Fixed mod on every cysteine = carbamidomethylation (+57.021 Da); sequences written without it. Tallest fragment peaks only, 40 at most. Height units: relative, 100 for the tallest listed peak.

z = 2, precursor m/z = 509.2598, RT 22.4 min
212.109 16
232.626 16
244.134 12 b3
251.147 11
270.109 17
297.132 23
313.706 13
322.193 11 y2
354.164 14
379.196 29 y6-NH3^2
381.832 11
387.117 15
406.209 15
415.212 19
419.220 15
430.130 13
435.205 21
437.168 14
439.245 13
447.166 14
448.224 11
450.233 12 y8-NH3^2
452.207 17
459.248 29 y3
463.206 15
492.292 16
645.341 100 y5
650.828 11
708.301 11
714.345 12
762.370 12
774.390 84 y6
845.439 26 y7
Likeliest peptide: TAAESVHFR
Confidence: 0.98
Mods: none | Theoretical neutral mass: 1016.5039 Da | Mass error: +1.1 ppm | Matched intensity: 45% | Backbone bonds with an ion: 5 of 8 | Measured neutral mass: 1016.505 Da | Termini: one end was not made by the enzyme | Residues the ladder does not order: T1-A2, S5-V6, F8-R9

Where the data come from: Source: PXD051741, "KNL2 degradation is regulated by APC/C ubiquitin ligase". The sample analysed here came from Arabidopsis thaliana. Recorded for this sample: extract: IgG bead affinity purification, in-gel tryptic digest. The peptides come from proteins digested with trypsin. Acquisition instrument: maXis.